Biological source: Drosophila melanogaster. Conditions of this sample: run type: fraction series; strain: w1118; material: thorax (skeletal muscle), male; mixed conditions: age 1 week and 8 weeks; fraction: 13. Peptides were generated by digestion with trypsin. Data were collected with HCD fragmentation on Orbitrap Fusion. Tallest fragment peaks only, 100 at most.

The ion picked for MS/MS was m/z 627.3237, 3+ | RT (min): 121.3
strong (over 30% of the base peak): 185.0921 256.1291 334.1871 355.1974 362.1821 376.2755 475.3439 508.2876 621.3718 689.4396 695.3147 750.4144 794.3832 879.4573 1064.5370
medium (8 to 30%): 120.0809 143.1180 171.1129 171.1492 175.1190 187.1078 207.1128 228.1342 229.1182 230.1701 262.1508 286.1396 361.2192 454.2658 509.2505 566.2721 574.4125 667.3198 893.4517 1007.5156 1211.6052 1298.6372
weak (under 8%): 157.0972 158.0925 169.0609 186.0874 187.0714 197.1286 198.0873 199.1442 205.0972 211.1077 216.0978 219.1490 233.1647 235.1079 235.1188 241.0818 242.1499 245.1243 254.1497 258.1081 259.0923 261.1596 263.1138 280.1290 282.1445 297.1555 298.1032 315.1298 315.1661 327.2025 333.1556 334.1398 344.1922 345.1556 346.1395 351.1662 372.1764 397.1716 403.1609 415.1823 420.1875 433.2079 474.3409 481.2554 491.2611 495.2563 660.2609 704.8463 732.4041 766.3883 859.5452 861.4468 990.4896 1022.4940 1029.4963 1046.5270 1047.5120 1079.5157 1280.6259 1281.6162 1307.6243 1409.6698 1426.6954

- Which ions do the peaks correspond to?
  256.1291 b3; 185.0921 b2; 508.2876 y4; 355.1974 b4; 621.3718 y5; 1064.5370 y9; 879.4573 y7; 750.4144 y6; 1298.6372 y11; 120.0809 immonium F; 228.1342 a3; 361.2192 y3; 262.1508 y2; 1211.6052 y10; 175.1190 y1; 187.1078 internal VS; 454.2658 b5; 143.1180 internal AV-CO; 171.1492 internal VV-CO; 207.1128 internal SF-CO; 171.1129 internal AV; 1007.5156 y8; 245.1243 y2-NH3; 198.0873 internal QS-H2O; 327.2025 a4; 861.4468 y7-H2O; 242.1499 internal AAV; 186.0874 internal GQ; 315.1661 internal VQS; 1047.5120 y9-NH3; 297.1555 internal VQS-H2O; 704.8463 y12-H2O++; 732.4041 y6-H2O; 216.0978 internal QS; 199.1442 internal VV; 157.0972 a2; 235.1079 internal SF; 241.0818 internal EE-H2O; 259.0923 internal EE; 990.4896 y8-NH3; 261.1596 internal LF; 1281.6162 y11-NH3; 1409.6698 y12-NH3; 420.1875 internal QSFG; 333.1556 internal FGQ; 344.1922 y3-NH3; 1426.6954 y12; 158.0925 y1-NH3; 491.2611 y4-NH3; 315.1298 internal GQE; 1046.5270 y9-H2O; 1280.6259 y11-H2O; 205.0972 internal FG; 258.1081 internal QE; 233.1647 internal LF-CO; 372.1764 internal EEL; 495.2563 y8-H2O++

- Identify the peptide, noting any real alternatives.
  (ac)-AAAVVQSFGQEELFVSR (confidence 99%)

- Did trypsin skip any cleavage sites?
  Zero missed sites.

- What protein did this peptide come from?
  GEO07195p1 (Dmel\CG13117, Q9VL93), residues 2 to 18.